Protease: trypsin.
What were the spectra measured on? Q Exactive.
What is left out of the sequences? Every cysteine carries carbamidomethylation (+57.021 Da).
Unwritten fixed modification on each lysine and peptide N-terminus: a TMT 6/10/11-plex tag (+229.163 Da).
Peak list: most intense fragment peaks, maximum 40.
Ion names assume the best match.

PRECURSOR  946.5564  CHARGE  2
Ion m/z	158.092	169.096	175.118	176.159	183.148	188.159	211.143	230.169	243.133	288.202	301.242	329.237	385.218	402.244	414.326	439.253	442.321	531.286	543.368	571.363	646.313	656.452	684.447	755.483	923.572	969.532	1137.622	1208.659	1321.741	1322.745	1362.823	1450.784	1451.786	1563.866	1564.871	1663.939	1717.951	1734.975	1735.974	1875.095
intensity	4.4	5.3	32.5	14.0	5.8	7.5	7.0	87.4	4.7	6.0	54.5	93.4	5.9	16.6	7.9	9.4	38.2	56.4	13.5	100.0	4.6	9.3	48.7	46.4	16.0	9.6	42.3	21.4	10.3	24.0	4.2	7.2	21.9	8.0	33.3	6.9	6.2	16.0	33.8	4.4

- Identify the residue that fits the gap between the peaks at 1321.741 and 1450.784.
  It works out to 129.043, which fits glutamate (E) (residue mass 129.043).

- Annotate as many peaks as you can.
  y1 = 175.118 | y2 = 288.202 | y3 = 402.244 | y4 = 531.286 | y5 = 646.313 | y8 = 969.532 | y10 = 1137.622 | y11 = 1208.659 | y12 = 1321.741 | y13 = 1450.784 | y14 = 1563.866 | b1 = 329.237 | b2 = 442.321 | b3 = 571.363 | b4 = 684.447 | b5 = 755.483 | b7 = 923.572 | y1-NH3 = 158.092 | y3-NH3 = 385.218 | a1 = 301.242 | a2 = 414.326 | a3 = 543.368 | a4 = 656.452 | internal-AP = 169.096 | internal-PL-CO = 183.148 | internal-PL = 211.143 | internal-IE = 243.133 | internal-PLLD = 439.253 | tag ion = 230.169

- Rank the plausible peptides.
  VIEIAPAPLLDENIR, 0.99

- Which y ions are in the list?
  y1, y2, y3, y4, y5, y8, y10, y11, y12, y13 and y14.